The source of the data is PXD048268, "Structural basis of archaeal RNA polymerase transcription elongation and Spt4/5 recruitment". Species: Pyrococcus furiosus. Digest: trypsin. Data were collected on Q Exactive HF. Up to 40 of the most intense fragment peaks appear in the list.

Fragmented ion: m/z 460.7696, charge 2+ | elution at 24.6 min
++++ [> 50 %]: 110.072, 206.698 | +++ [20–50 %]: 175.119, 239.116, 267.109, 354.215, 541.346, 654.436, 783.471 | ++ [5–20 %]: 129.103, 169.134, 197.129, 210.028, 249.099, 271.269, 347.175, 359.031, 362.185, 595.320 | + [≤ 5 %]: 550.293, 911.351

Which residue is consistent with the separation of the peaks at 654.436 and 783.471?
With a residue mass of 129.043, glutamate (E) matches the gap of 129.035.

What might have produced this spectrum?
HELGLPVR
Confidence: 99%
Competing matches: none

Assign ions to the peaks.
{"imm H": 110.072, "internal PV-CO": 169.134, "y1": 175.119, "internal PV": 197.129, "a2": 239.116, "b2-H2O": 249.099, "b2": 267.109, "y3-NH3": 354.215, "b3-H2O": 362.185, "y5": 541.346, "b5": 550.293, "y6": 654.436, "y7": 783.471}

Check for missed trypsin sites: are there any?
No site was missed.